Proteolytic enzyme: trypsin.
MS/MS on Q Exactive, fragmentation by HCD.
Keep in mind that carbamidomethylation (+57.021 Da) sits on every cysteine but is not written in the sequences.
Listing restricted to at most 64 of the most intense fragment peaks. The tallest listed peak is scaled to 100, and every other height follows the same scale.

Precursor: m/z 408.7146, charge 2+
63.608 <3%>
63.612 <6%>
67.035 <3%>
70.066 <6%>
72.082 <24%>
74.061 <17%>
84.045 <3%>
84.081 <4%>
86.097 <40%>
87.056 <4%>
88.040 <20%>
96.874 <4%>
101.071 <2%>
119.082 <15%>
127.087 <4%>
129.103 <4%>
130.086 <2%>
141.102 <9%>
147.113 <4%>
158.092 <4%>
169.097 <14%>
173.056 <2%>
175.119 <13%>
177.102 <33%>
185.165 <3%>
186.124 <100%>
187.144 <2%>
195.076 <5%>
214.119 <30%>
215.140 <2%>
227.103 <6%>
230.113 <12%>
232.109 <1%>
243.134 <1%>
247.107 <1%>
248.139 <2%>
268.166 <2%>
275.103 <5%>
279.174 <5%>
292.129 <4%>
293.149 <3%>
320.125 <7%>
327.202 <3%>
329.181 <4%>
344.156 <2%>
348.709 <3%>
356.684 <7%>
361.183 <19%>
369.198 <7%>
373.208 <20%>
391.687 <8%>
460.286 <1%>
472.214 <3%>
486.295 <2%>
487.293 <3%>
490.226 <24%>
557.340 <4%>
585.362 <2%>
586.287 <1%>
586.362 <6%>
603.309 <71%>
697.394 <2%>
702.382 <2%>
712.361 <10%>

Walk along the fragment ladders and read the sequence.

The precursor ion at m/z 408.7146 carries charge 2+, so its neutral mass is 815.415 Da.

Starting from water plus a proton (19.018), the y series reads from the C-terminus:
y1 175.119: +156.101 = R
y(n) 361.183: +186.064 = possibly W, or A + D, or E + G
y(n) 490.226: +129.043 = E
y(n) 603.309: +113.083 = L/I
y(n) 702.382: +99.073 = V
Interval from the last y ion to the full peptide (MH+): 114.04 = N

The b-ion series, read from the N-terminus, with a start of 1.007 (one proton):
b2 214.119: +213.112 = possibly G + R, or N + V
b3 327.202: +113.083 = L/I

So far the sequence reads NVLE(186.064 Da)R, with masses in place of the unread parts. L stands for leucine or isoleucine, which have the same mass.

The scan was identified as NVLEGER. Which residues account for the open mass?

GE accounts for the 186.064 gap (calc. 186.064).
Whole peptide: calculated 815.414 Da, measured 815.415.

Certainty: 99%
Annotated peaks:
72.082 immonium V
84.045 immonium E-H2O
86.097 immonium L/I
87.056 a(1)
158.092 y(1)-NH3
175.119 y(1)
186.124 a(2)
214.119 b(2)
215.140 internal LE-CO
243.134 internal LE
293.149 y(5)-H2O(2+)
327.202 b(3)
344.156 y(3)-NH3
361.183 y(3)
472.214 y(4)-H2O
490.226 y(4)
586.287 y(5)-NH3
603.309 y(5)
702.382 y(6)
Probable second peptide in the scan: TQVIPEK, charge 2, m/z 407.74; its peaks: y(1) 147.113, b(2) 230.113, b(3) 329.181, y(3) 373.208, y(4) 486.295, y(5) 585.362